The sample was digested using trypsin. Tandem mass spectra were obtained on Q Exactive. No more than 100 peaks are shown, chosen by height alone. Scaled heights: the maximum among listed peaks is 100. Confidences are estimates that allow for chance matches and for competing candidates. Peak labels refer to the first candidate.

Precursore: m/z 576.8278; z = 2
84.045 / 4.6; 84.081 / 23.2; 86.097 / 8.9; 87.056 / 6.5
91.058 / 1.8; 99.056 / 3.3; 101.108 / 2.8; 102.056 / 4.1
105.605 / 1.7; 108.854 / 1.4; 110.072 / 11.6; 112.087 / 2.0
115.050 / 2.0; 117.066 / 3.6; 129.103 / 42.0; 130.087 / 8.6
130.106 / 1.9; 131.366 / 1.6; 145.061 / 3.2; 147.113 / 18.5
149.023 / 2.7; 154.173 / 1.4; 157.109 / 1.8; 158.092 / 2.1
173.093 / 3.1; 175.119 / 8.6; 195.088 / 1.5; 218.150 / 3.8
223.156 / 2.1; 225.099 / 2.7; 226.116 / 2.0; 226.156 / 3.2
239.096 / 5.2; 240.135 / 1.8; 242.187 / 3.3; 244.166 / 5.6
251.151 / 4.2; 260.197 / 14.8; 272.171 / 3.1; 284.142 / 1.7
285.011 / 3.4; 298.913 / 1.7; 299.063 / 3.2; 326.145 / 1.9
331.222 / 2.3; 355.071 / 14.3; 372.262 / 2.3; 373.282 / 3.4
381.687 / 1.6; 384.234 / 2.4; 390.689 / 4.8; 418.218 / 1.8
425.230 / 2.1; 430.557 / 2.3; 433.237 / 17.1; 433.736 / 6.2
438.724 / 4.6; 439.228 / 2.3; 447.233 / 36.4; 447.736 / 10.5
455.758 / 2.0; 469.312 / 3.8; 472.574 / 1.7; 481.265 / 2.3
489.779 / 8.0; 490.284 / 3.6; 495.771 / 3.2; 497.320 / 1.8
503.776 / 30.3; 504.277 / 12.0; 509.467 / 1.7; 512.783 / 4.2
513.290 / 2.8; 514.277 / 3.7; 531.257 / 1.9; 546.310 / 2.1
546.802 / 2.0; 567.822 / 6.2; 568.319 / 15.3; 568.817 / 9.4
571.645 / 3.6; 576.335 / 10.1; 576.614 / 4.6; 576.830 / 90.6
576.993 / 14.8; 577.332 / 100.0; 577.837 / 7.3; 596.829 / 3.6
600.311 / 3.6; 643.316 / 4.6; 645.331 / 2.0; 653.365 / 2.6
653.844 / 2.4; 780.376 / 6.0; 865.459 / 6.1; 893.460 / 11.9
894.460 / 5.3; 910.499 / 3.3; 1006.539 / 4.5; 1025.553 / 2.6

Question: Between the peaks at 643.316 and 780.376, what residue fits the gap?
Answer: Peak-to-peak difference 137.060; matches histidine (H), residue mass 137.059.

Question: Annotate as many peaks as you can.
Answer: immonium E-H2O = 84.045 | immonium K-NH3 = 84.081 | immonium L/I = 86.097 | a1 = 87.056 | immonium K = 101.108 | immonium E = 102.056 | immonium H = 110.072 | immonium R-NH3 = 112.087 | y1-H2O = 129.103 | y1-NH3 = 130.087 | y1-H2O isotope = 130.106 | y1 = 147.113 | int HL-CO = 223.156 | b2-NH3 = 226.116 | y2-H2O = 242.187 | int HL = 251.151 | y2 = 260.197 | y3 = 373.282 | b6-H2O^2 = 381.687 | b6^2 = 390.689 | b7-NH3^2 = 438.724 | b7-NH3^2 isotope = 439.228 | b7^2 = 447.233 | b7^2 isotope = 447.736 | y7^2 = 455.758 | b8^2 = 503.776 | b8^2 isotope = 504.277 | b4 = 514.277 | prec-H2O^2 = 567.822 | prec-NH3^2 = 568.319 | prec-NH3^2 isotope = 568.817 | prec^2 = 576.830 | prec^2 isotope = 577.332 | prec^2 2nd isotope = 577.837 | b5 = 643.316 | b6 = 780.376 | b7 = 893.460 | b7 isotope = 894.460 | b8 = 1006.539

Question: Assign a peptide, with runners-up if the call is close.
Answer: NKRDEHLLK [very high, 99%]

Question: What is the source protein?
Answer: Importin subunit alpha-3 (KPNA4, O00629, Homo sapiens), residues 39 to 47 (not unique: other genes encoding it, 3).

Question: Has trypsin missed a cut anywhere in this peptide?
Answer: 2, C-terminal to K2 and R3.